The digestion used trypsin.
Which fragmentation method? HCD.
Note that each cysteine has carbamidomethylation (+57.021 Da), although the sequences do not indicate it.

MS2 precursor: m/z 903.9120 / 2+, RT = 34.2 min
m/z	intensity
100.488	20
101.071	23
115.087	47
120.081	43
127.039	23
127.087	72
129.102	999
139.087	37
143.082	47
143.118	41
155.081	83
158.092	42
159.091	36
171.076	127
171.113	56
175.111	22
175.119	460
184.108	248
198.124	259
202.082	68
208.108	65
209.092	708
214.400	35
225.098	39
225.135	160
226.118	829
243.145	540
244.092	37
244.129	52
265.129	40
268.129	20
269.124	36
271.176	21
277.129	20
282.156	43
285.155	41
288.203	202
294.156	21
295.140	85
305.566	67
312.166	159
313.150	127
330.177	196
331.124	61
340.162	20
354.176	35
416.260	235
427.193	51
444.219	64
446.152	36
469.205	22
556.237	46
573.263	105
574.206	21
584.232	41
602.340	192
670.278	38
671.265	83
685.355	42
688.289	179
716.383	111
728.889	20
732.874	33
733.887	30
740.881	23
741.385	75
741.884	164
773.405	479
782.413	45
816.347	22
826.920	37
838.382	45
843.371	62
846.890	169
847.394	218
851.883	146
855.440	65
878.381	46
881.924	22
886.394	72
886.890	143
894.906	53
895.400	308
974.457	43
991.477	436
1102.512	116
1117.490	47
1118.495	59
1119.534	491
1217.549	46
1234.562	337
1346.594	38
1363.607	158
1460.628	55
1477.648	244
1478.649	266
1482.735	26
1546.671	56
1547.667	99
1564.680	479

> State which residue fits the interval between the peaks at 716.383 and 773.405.
The match is glycine (G): gap 57.022, residue mass 57.021.

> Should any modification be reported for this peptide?
No reportable modification.

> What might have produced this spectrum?
NKSNEDQSMGNWQIR (confidence 99%)

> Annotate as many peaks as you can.
175.119 y1+
288.203 y2+
416.260 y3+
602.340 y4+
716.383 y5+
773.405 y6+
991.477 y8+
1119.534 y9+
1234.562 y10+
1363.607 y11+
1477.648 y12+
1564.680 y13+
846.890 y14++
243.145 b2+
330.177 b3+
444.219 b4+
573.263 b5+
688.289 b6+
816.347 b7+
158.092 y1-NH3+
271.176 y2-NH3+
974.457 y8-NH3+
1102.512 y9-NH3+
1460.628 y12-NH3+
1546.671 y13-H2O+
838.382 y14-NH3++
225.135 b2-H2O+
226.118 b2-NH3+
312.166 b3-H2O+
313.150 b3-NH3+
427.193 b4-NH3+
556.237 b5-NH3+
670.278 b6-H2O+
671.265 b6-NH3+
894.906 p-H2O++
895.400 p-NH3++
202.082 internal SN
244.092 internal NE
331.124 internal SNE
446.152 internal SNED
101.071 immonium Q
159.091 immonium W
847.394 y14++ iso1
1478.649 y12+ iso1
1547.667 y13-H2O+ iso1

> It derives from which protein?
Prelamin-A/C (Lmna, P48678), residues 456 to 470.

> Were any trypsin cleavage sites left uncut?
The chain stayed uncut after K2, which makes 1.

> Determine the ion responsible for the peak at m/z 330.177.
m/z 330.177 is identified as b3+, representing the first 3 residues (NKS), charge 1+.